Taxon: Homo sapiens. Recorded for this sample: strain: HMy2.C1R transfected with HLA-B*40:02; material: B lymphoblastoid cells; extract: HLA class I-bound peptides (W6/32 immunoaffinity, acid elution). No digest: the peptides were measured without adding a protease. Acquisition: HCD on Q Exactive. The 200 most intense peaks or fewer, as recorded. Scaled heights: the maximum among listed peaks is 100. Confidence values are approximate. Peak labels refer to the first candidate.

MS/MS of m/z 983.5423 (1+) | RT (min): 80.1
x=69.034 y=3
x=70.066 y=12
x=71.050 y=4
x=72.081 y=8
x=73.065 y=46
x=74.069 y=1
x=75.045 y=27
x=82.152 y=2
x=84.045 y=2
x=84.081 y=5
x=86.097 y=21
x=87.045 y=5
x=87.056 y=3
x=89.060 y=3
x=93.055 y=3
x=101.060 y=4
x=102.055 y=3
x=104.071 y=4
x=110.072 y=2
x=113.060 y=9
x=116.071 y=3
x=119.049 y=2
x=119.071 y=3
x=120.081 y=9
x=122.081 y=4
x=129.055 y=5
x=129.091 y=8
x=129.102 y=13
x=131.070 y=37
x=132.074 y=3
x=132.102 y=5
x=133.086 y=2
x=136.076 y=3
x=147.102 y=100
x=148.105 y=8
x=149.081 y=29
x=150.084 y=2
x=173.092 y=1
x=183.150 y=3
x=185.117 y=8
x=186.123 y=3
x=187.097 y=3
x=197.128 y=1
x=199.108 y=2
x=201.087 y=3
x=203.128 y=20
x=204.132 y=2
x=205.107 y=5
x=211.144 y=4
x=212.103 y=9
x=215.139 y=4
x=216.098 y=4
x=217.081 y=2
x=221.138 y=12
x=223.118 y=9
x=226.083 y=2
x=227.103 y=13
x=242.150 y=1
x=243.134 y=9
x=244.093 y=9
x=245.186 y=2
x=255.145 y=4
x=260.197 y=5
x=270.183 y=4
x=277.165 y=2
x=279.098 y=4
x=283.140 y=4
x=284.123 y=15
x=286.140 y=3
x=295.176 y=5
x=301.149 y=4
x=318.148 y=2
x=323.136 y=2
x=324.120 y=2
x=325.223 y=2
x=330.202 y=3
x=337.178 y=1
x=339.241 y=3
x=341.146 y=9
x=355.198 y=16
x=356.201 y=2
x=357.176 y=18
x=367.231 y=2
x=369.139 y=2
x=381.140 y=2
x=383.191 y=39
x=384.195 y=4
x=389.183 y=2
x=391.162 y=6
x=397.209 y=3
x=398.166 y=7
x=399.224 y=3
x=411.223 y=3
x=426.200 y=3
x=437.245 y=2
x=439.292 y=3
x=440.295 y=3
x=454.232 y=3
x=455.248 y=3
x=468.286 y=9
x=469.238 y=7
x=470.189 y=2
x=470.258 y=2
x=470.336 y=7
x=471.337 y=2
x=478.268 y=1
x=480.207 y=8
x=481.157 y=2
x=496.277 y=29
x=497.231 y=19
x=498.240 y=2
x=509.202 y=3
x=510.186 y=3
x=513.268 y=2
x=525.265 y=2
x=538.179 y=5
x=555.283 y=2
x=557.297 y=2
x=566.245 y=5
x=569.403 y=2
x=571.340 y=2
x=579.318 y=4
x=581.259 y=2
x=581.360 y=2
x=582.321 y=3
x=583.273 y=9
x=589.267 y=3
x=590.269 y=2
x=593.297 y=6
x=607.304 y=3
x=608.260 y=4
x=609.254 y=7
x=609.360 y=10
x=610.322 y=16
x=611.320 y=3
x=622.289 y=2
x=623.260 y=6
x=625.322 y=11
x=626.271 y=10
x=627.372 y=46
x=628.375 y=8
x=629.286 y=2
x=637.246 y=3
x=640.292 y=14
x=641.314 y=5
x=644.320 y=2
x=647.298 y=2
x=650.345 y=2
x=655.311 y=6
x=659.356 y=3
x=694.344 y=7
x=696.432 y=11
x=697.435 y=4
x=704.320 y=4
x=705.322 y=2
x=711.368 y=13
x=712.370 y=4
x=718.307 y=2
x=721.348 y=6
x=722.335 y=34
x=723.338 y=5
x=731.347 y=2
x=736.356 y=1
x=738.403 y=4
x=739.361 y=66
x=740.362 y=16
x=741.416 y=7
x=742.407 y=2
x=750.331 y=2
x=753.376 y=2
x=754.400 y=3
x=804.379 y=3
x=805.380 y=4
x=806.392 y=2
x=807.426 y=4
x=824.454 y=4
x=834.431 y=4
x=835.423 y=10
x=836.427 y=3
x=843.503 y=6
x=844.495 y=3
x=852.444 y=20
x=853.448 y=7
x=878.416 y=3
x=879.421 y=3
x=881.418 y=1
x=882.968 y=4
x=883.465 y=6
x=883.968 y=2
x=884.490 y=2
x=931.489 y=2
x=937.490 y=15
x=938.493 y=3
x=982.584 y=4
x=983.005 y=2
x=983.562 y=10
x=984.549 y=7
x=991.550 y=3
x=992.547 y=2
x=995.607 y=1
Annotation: {"739.361": "b7", "627.372": "y6", "383.191": "internal PEGV", "722.335": "b7-NH3", "496.277": "internal PEGVI", "86.097": "imm. L/I", "852.444": "b8", "357.176": "b3", "740.362": "b7 13C", "284.123": "internal PEG", "640.292": "b6", "711.368": "a7", "70.066": "imm. P", "609.360": "y6-H2O", "835.423": "b8-NH3", "583.273": "b5", "341.146": "internal ENP", "243.134": "b2", "628.375": "y6 13C", "72.081": "imm. V", "741.416": "y7", "853.448": "b8 13C", "398.166": "internal NPEG", "721.348": "b7-H2O", "623.260": "b6-NH3", "566.245": "b5-NH3", "723.338": "b7-NH3 13C", "132.102": "y1", "270.183": "internal GVI", "384.195": "internal PEGV 13C", "712.370": "a7 13C", "834.431": "b8-H2O", "824.454": "a8", "215.139": "a2", "399.224": "internal EGVI", "454.232": "b4", "836.427": "b8-NH3 13C", "87.056": "imm. N", "286.140": "internal EGV", "102.055": "imm. E", "323.136": "internal ENP-H2O", "622.289": "b6-H2O", "84.045": "imm. E-H2O", "245.186": "y2", "470.189": "internal ENPE"}
ID: LENPEGVIL
Conf.: 99%
PTMs: none; Monoisotopic mass: 982.5335 Da; Precursor error: +1.5 ppm; Protein match: Multifunctional protein CAD (CAD, P27708); Protein positions: 1005-1013; Protein's organism: Homo sapiens; Measured neutral mass: 982.535 Da; Order not fixed by the main ion series: L1-E2